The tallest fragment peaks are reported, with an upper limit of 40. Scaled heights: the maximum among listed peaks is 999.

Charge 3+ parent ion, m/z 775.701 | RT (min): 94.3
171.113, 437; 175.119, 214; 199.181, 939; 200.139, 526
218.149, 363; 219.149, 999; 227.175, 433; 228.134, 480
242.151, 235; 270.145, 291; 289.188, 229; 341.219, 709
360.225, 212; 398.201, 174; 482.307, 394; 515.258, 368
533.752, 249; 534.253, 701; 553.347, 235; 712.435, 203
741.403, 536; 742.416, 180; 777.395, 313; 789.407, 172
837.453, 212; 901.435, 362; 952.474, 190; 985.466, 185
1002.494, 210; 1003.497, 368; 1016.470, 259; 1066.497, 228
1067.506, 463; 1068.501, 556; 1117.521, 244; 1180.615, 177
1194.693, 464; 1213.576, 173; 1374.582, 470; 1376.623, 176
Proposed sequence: FVDADKLYPC(cam)TNC(cam)GMAPLPR
ID confidence: probable
Chemical formula: C101H157N27O30S3 | Cleavages seen: 7 of 19 | Organism: Cupriavidus metallidurans | Observed mass: 2324.081 Da | Order not fixed by the main ion series: F1-L7, P9-N12, G14-M15, P17-P19
Annotation:
171.113, 437 (?); 175.119, 214 (y1); 199.181, 939 (?); 200.139, 526 (?)
218.149, 363 (?); 219.149, 999 (a2); 227.175, 433 (?); 228.134, 480 (?)
242.151, 235 (?); 270.145, 291 (?); 289.188, 229 (?); 341.219, 709 (?)
360.225, 212 (?); 398.201, 174 (?); 482.307, 394 (y4); 515.258, 368 (?)
533.752, 249 (?); 534.253, 701 (?); 553.347, 235 (y5); 712.435, 203 (?)
741.403, 536 (y7); 742.416, 180 (?); 777.395, 313 (?); 789.407, 172 (b7)
837.453, 212 (?); 901.435, 362 (y8); 952.474, 190 (b8); 985.466, 185 (?)
1002.494, 210 (?); 1003.497, 368 (?); 1016.470, 259 (?); 1066.497, 228 (?)
1067.506, 463 (?); 1068.501, 556 (?); 1117.521, 244 (?); 1180.615, 177 (?)
1194.693, 464 (?); 1213.576, 173 (?); 1374.582, 470 (?); 1376.623, 176 (?)
Another precursor seems to contribute: IINITSVVGSTGNPGQM(ox)NYAAAK, 3+, precursor 774.73. Ions: 218.149 y2, 227.175 b2, 289.188 y3, 341.219 b3, 360.225 y4, 1066.497 y10

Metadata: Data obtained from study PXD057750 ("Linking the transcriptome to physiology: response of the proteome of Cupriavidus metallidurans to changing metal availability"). The sample was sourced from Cupriavidus metallidurans CH34. Experimental condition: medium: Tris-buffered mineral salt medium with sodium gluconate. The digesting enzyme was trypsin. Instrument and fragmentation method: Orbitrap Exploris 480, HCD.